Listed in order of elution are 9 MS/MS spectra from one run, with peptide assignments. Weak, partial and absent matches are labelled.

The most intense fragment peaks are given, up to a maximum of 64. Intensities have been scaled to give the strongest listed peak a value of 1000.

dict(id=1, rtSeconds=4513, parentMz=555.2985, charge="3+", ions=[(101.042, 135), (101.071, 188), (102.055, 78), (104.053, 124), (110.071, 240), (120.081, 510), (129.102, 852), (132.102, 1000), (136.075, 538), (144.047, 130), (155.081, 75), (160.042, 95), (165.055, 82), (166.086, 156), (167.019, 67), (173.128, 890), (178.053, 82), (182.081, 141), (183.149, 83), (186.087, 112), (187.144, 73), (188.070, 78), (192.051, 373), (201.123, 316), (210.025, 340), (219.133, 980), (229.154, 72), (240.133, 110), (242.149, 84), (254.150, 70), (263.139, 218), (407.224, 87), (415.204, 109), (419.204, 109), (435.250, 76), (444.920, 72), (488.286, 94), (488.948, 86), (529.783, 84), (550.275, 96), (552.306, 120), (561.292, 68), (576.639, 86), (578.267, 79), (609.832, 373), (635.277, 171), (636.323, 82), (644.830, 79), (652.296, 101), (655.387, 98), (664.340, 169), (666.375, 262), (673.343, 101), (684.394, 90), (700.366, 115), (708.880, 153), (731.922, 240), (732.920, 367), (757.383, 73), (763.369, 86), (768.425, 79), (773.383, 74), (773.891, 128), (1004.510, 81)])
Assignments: immonium Q = 101.071, immonium E = 102.055, immonium F = 120.081, y1 = 132.102, y2-H2O = 201.123, y2 = 219.133, b3 = 419.204, b9²⁺ = 552.306, b5 = 635.277, b11-NH3²⁺ = 636.323, b11²⁺ = 644.830, b12-H2O²⁺ = 664.340, b12²⁺ = 673.343, b14-H2O²⁺ = 757.383, b6 = 763.369, b8 = 1004.510
Call: RFDSEKLQVGQGVSL with an M+1 precursor
Confidence: almost certain
Other possibilities: -
Matched intensity: 33% | Protein match: Protein RRP5 homolog (PDCD11, Q14690) | Location: 964-978 | Order not fixed by the main ion series: R1-D3, S4-E5, L7-Q8, G10-Q11

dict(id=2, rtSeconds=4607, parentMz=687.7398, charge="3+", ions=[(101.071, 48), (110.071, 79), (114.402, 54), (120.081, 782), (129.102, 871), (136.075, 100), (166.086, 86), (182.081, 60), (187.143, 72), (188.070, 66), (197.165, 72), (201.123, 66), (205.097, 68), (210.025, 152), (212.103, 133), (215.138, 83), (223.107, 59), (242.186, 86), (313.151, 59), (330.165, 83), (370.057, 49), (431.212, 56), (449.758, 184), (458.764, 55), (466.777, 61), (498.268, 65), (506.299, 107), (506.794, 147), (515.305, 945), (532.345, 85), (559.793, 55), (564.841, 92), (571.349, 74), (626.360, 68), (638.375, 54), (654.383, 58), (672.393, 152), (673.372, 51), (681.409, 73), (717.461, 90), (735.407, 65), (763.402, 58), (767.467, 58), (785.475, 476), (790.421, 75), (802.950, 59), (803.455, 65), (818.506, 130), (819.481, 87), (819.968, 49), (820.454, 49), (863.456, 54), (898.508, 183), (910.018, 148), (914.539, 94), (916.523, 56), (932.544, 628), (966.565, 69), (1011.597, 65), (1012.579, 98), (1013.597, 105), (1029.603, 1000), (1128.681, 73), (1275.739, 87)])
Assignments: immonium F = 120.081, internal LT-CO = 187.143, internal PN = 212.103, internal LT = 215.138, b2 = 242.186, internal PNT = 313.151, internal TLD = 330.165, internal TLDT = 431.212, b8²⁺ = 466.777, internal PNTGK = 498.268, y10-H2O²⁺ = 506.299, y10-NH3²⁺ = 506.794, y10²⁺ = 515.305, y5 = 532.345, b10²⁺ = 564.841, b5 = 571.349, internal PNTGKK = 626.360, y12²⁺ = 638.375, b6-H2O = 654.383, b6 = 672.393, precursor-H2O³⁺ = 681.409, y7 = 717.461, b7-H2O = 767.467, b7 = 785.475, y15²⁺ = 802.950, y15²⁺ isotope = 803.455, y8 = 818.506, y17²⁺ = 910.018, b8-H2O = 914.539, b8 = 932.544, y18²⁺ = 966.565, y10-H2O = 1011.597, y10-NH3 = 1012.579, b9-H2O = 1013.597, y10 = 1029.603, y12 = 1275.739
Call: KLTLDTIFVPNTGKKSGKL with an M+1 precursor
Confidence: almost certain
Other possibilities: -
Matched intensity: 69% | Protein match: Non-selective voltage-gated ion channel VDAC3 (VDAC3, Q9Y277) | Location: 96-114 | Order not fixed by the main ion series: T3-L4, G13-K14, K15-L19

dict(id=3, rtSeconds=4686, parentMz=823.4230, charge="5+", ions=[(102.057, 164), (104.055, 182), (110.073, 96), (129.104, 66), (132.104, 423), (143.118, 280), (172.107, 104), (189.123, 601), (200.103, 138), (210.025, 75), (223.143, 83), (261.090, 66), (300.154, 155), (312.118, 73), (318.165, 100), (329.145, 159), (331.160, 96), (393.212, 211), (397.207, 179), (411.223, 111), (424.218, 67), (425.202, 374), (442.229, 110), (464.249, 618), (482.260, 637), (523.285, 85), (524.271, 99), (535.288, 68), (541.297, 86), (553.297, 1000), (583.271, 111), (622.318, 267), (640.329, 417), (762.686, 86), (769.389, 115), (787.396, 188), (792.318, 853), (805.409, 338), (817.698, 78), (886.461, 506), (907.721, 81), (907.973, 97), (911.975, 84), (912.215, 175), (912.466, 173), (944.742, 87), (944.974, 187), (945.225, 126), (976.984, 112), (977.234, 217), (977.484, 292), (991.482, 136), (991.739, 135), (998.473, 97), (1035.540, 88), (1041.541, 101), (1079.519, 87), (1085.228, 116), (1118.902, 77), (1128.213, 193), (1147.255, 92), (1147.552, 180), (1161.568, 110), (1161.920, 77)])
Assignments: immonium M = 104.055, immonium H = 110.073, y1 = 132.104, a2 = 172.107, y2 = 189.123, b2 = 200.103, y3-H2O = 300.154, b3-NH3 = 312.118, y3 = 318.165, b3 = 329.145, b4-H2O = 424.218, b4-NH3 = 425.202, b4 = 442.229, b5-H2O = 523.285, b5-NH3 = 524.271, b5 = 541.297, y9 = 991.482
Call: QAEIVPVTTTVHDDKGTKRSITVTQDEGIRPSTTMEGL with an M+2 precursor
Confidence: about even
Other possibilities: QAEIVPVTTTVHDDKGTKRSITVTQ(deam)DEGIRPSTTMEGL with an M+1 precursor - less likely
A deamidated peptide is hard to tell from a heavier isotope of the unmodified one.

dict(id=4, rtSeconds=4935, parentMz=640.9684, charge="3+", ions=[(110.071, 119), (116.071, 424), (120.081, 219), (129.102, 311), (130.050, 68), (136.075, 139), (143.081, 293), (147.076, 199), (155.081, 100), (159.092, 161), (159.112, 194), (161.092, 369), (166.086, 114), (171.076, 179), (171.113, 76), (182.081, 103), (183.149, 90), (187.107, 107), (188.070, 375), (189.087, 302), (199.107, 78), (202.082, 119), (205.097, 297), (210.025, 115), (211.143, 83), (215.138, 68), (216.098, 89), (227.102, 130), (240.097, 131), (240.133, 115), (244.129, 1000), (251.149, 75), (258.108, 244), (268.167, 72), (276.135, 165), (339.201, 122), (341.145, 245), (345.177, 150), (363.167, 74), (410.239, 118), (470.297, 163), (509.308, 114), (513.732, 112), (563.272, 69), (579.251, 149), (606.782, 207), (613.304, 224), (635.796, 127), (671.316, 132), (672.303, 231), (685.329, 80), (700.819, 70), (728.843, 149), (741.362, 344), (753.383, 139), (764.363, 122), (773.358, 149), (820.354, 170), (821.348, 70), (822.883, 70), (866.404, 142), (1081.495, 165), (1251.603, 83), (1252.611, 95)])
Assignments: immonium H = 110.071, immonium W = 159.092, a2 = 161.092, b2-H2O = 171.076, b2 = 189.087, y1 = 205.097, b3-H2O = 258.108, y2 = 276.135, b6 = 563.272, y10-NH3²⁺ = 613.304, b13²⁺ = 700.819, y13-H2O²⁺ = 764.363, y13²⁺ = 773.358, b15²⁺ = 822.883, y15²⁺ = 866.404
Call: STSVTSDNLSRHDMLAW with an M+1 precursor
Confidence: highly likely
Other possibilities: -
Matched intensity: 25% | Protein match: Microtubule-associated protein RP/EB family member 1 (MAPRE1, Q15691) | Location: 7-23 | Order not fixed by the main ion series: S1-T2, S3-V4, T5-S6, D7-D13, M14-L15

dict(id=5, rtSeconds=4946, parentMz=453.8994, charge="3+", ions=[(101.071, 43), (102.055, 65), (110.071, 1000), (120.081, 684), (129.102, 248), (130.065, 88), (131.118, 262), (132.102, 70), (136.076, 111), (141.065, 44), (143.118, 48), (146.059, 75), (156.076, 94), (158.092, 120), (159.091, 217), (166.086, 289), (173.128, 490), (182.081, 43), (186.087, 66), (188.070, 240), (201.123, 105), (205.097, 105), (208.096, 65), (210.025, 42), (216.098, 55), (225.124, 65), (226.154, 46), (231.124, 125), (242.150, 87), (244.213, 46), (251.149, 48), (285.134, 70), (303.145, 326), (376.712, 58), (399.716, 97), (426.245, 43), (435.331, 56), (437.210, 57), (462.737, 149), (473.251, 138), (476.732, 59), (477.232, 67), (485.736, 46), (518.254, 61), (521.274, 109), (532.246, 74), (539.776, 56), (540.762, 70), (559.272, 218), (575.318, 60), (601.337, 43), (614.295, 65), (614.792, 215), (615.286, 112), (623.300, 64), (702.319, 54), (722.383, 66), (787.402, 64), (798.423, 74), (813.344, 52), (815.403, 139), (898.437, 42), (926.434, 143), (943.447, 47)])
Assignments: immonium Q = 101.071, immonium E = 102.055, immonium H = 110.071, immonium F = 120.081, internal QG-CO = 158.092, y1 = 166.086, internal QG = 186.087, b2-NH3 = 225.124, b2 = 242.150, internal IH = 251.149, y2-H2O = 285.134, y2 = 303.145, y6²⁺ = 399.716, y7²⁺ = 473.251, y9²⁺ = 559.272, y10-H2O²⁺ = 614.295, y10-NH3²⁺ = 614.792, y10²⁺ = 623.300, y6 = 798.423, b8-NH3 = 926.434, b8 = 943.447
Call: LQGDFPREIHF with an M+1 precursor
Confidence: almost certain
Other possibilities: -
Matched intensity: 49% | Protein match: Lysocardiolipin acyltransferase 1 (LCLAT1, Q6UWP7) | Location: 273-283 | Order not fixed by the main ion series: G3-D4, P6-E8

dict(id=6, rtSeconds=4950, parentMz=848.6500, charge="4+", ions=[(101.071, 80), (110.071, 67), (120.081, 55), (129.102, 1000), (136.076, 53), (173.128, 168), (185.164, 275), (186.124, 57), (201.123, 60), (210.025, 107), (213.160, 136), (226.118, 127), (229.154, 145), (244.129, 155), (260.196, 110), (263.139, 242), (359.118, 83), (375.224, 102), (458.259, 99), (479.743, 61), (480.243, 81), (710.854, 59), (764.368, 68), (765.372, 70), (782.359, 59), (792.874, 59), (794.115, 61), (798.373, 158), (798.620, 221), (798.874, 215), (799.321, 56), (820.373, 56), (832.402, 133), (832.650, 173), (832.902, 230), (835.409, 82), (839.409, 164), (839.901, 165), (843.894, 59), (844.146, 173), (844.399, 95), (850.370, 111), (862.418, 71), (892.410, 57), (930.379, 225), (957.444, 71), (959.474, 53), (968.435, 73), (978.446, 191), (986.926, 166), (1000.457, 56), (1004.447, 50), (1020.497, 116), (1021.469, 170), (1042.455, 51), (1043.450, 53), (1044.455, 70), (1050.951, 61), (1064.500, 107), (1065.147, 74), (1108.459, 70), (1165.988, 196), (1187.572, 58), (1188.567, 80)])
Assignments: immonium Q = 101.071, a2 = 173.128, b2 = 201.123, y2 = 260.196, y3 = 375.224, b4 = 458.259, y13²⁺ = 710.854, y29⁴⁺ = 798.373, y29⁴⁺ isotope = 798.620, y29⁴⁺ 2nd isotope = 798.874, precursor-CH4SO⁴⁺ = 832.402, precursor-CH4SO⁴⁺ isotope = 832.650, precursor-CH4SO⁴⁺ 2nd isotope = 832.902, y7 = 835.409, precursor-H2O⁴⁺ = 843.894, precursor-NH3⁴⁺ = 844.146, precursor-NH3⁴⁺ isotope = 844.399, b27³⁺ = 968.435, y27³⁺ = 978.446, y9 = 1020.497, y28³⁺ = 1021.469, b29³⁺ = 1044.455
Call: SLKESTTSEQSARM(ox)TAMDNASKNASEMIDKL with an M+1 precursor
Confidence: about even
Other possibilities: SLKESTTSEQSARMTAM(ox)DNASKNASEMIDKL with an M+1 precursor - about even
Too few site-determining ions to place the modification firmly.

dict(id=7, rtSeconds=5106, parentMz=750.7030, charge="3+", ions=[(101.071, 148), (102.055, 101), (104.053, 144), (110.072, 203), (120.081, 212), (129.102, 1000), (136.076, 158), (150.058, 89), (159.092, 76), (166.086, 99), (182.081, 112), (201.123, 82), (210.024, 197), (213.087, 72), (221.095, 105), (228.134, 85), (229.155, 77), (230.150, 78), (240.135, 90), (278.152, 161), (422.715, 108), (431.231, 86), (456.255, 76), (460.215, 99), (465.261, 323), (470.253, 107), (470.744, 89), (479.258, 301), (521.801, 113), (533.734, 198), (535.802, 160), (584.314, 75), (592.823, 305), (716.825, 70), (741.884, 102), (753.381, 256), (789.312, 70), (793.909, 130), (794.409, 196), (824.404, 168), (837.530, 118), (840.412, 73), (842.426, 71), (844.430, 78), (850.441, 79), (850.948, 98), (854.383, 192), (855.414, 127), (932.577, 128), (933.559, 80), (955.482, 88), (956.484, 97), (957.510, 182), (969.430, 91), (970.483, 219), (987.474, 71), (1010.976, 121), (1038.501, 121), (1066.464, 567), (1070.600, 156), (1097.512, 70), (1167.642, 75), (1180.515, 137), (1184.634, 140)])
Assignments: immonium Q = 101.071, immonium E = 102.055, immonium M = 104.053, immonium Y = 136.076, y1 = 182.081, b4 = 460.215, b7 = 753.381, y7 = 824.404, b8 = 840.412, b16²⁺ = 855.414, b18²⁺ = 970.483, y9 = 1038.501
Call: SRSEPPVSEQ(deam)LDVAGRVMQY with an M+1 precursor
Confidence: about even
Other possibilities: SRSEPPVSEQLDVAGRVMQY with an M+2 precursor - about even
A deamidated peptide is hard to tell from a heavier isotope of the unmodified one.
Protein match: Phosphofurin acidic cluster sorting protein 1 (PACS1, Q6VY07) | Location: 694-713
Likely also present: TKENRQSIINPDWNFEKM (3+), giving y1 = 150.058, b2 = 230.150, y2 = 278.152, b7 = 844.430, y6 = 854.383, b8 = 957.510, y8 = 1066.464, b10 = 1184.634

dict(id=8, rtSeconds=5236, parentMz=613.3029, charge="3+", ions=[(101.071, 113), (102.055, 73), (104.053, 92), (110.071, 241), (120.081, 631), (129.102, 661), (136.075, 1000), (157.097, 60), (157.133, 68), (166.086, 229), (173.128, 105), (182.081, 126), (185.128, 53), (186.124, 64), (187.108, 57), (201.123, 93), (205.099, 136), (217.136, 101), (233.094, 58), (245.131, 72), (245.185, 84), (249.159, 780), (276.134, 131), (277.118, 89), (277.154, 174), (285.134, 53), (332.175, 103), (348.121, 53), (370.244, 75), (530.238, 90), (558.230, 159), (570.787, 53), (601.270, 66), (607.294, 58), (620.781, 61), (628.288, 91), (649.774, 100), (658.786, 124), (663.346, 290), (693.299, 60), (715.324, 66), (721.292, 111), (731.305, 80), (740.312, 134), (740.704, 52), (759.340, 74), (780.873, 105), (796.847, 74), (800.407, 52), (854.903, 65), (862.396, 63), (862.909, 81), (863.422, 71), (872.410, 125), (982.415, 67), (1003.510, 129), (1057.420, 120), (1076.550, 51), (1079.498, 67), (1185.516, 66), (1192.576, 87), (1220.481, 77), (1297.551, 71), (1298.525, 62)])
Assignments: immonium E = 102.055, immonium M = 104.053, immonium H = 110.071, immonium F = 120.081, immonium Y = 136.075, internal MI-CO = 217.136, internal MI = 245.131, y2 = 245.185, a2 = 249.159, b2 = 277.154, internal FH = 285.134, y10²⁺ = 570.787, precursor-NH3³⁺ = 607.294, internal PDTGEK = 628.288, y14²⁺ = 780.873, b14²⁺ = 796.847, y15²⁺ = 862.396, y9 = 1003.510
Call: IYDSAFHPDTGEKMIL with an M+1 precursor
Confidence: more likely than not
Other possibilities: -

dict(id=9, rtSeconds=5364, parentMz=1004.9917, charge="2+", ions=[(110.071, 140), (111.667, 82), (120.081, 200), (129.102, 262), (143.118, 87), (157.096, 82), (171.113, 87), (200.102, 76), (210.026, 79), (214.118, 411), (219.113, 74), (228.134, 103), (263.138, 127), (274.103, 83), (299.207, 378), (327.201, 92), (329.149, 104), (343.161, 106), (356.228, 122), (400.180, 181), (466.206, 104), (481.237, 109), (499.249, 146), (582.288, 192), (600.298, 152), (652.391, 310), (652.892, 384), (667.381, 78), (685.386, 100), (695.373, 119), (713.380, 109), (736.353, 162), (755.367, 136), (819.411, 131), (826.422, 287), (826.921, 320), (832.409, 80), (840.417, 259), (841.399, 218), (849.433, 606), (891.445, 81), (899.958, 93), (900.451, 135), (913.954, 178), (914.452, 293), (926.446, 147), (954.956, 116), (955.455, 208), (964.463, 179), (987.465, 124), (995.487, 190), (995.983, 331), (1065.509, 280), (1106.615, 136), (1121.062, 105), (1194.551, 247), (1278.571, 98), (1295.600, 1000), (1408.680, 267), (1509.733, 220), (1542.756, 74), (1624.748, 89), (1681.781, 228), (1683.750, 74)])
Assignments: immonium H = 110.071, immonium F = 120.081, a2 = 129.102, internal GL-CO = 143.118, b2 = 157.096, internal GL = 171.113, b3 = 214.118, internal GGL = 228.134, internal GDT = 274.103, a4 = 299.207, b4 = 327.201, y2 = 329.149, internal GLGD = 343.161, y3 = 466.206, b6-H2O = 481.237, b6 = 499.249, b7-H2O = 582.288, b7 = 600.298, a8 = 685.386, b8-H2O = 695.373, b8 = 713.380, y5 = 736.353, y12²⁺ = 755.367, y6-NH3 = 832.409, b16²⁺ = 840.417, y14²⁺ = 841.399, y6 = 849.433, b17²⁺ = 913.954, b17²⁺ isotope = 914.452, y16²⁺ = 926.446, y17²⁺ = 954.956, y17²⁺ isotope = 955.455, y7 = 964.463, precursor-H2O²⁺ = 995.487, precursor-NH3²⁺ = 995.983, y8 = 1065.509, y9 = 1194.551, y10-NH3 = 1278.571, y10 = 1295.600, y11 = 1408.680, y12 = 1509.733, b15 = 1542.756, y13 = 1624.748, y14 = 1681.781
Call: VGGLGDTITETDLRNHFY with an M+1 precursor
Confidence: almost certain
Other possibilities: -
Matched intensity: 75% | Protein match: Pre-mRNA-splicing factor RBM22 (RBM22, Q9NW64) | Location: 236-253 | Order not fixed by the main ion series: R14-N15

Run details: The sample analysed here came from Homo sapiens. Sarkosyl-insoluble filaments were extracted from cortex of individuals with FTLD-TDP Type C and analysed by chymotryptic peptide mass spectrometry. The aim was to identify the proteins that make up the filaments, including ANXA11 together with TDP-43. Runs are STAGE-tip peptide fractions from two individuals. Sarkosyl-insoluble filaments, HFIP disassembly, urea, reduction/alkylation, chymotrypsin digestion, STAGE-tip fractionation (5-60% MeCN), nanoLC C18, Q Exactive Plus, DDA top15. Protein digestion was performed with chymotrypsin. These are HCD spectra acquired on Q Exactive Plus.